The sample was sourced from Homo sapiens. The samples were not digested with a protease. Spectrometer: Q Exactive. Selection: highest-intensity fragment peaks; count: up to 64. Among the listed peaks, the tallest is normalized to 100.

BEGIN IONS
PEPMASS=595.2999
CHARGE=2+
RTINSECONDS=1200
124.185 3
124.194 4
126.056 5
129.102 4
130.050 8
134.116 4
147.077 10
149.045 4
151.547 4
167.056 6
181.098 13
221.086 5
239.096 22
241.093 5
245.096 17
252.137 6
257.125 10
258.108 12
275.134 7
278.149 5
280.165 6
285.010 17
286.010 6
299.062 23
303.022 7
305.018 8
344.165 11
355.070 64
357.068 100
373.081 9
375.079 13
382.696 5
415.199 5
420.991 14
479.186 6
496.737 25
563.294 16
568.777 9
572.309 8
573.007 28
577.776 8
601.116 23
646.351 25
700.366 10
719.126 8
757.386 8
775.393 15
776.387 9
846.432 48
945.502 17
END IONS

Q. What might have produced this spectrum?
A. M[Oxidation]PVAEGKSVQQ
Certainty: confident, 99%

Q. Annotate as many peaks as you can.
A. 147.08 y(1)+ +Q; 275.13 y(2)+ +Q; 646.35 y(6)+; 775.39 y(7)+ +E; 846.43 y(8)+ +A; 945.50 y(9)+ +V; 245.10 b(2)+ +M[Oxidation]P; 344.17 b(3)+ +V; 415.20 b(4)+ +A; 130.05 y(1)-NH3+; 257.13 y(2)-H2O+; 258.11 y(2)-NH3+; 572.31 y(5)-NH3+; 757.39 y(7)-H2O+; 181.10 b(2)-CH4SO+; 280.17 b(3)-CH4SO+

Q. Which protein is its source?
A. Mediator of RNA polymerase II transcription subunit 20 (MED20, Q9H944), residues 9 to 19.

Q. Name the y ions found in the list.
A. y1, y2, y6, y7, y8 and y9.